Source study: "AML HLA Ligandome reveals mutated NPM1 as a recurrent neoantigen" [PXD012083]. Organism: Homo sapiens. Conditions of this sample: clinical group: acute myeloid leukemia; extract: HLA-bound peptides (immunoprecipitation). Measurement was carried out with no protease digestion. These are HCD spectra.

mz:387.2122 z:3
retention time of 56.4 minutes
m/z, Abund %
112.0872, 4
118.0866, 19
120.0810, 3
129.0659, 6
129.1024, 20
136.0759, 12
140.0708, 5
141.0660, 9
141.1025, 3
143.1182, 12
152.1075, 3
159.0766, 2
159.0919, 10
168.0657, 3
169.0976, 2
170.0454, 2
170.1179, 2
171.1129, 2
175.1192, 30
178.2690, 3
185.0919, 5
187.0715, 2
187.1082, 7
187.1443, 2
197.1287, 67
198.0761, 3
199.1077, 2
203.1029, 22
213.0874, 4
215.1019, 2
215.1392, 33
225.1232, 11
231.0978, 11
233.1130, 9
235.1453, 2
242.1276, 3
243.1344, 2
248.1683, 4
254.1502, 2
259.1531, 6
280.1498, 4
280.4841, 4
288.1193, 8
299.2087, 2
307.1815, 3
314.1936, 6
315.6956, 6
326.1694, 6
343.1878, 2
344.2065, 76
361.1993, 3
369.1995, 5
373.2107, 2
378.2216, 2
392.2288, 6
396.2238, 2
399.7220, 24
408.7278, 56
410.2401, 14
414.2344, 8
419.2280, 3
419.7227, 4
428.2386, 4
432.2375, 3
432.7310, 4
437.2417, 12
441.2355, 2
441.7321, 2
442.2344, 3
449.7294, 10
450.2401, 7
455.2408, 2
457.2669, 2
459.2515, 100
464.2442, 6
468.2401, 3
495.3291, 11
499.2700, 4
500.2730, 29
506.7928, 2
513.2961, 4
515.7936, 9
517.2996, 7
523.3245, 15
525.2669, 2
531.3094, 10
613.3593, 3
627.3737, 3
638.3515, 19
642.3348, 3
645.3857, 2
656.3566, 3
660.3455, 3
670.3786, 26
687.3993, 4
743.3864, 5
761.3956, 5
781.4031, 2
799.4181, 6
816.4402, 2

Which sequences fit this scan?
ELTEGIWRR
ID confidence: 0.99

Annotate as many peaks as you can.
y_1 = 175.1192; y_3 = 517.2996; y_3(2+) = 259.1531; y_4(2+) = 315.6956; y_5 = 687.3993; y_5(2+) = 344.2065; y_6 = 816.4402; y_6(2+) = 408.7278; y_7(2+) = 459.2515; y_8(2+) = 515.7936; b_2 = 243.1344; y_2-NH3 = 314.1936; y_3-NH3 = 500.2730; y_4-NH3 = 613.3593; y_4-NH3(2+) = 307.1815; y_5-NH3 = 670.3786; y_6-NH3 = 799.4181; y_6-H2O(2+) = 399.7220; y_8-H2O(2+) = 506.7928; b_2-H2O = 225.1232; b_3-H2O = 326.1694; a_2 = 215.1392; int GI-CO = 143.1182; int EG-CO = 159.0766; int GI = 171.1129; int EG = 187.0715; int TE-CO = 203.1029; int TE-H2O = 213.0874; int TE = 231.0978; int TEG = 288.1193; int WR = 343.1878; int GIWR = 513.2961; immonium R-NH3 = 112.0872; immonium W = 159.0919

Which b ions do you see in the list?
b2.

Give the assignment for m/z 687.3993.
The ion y_5 accounts for m/z 687.3993: the last 5 residues (GIWRR), charge 1+.

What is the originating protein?
FACT complex subunit SSRP1 (SSRP1, Q08945), residues 47 to 55.

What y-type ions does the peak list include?
y1, y3, y4, y5, y6, y7 and y8.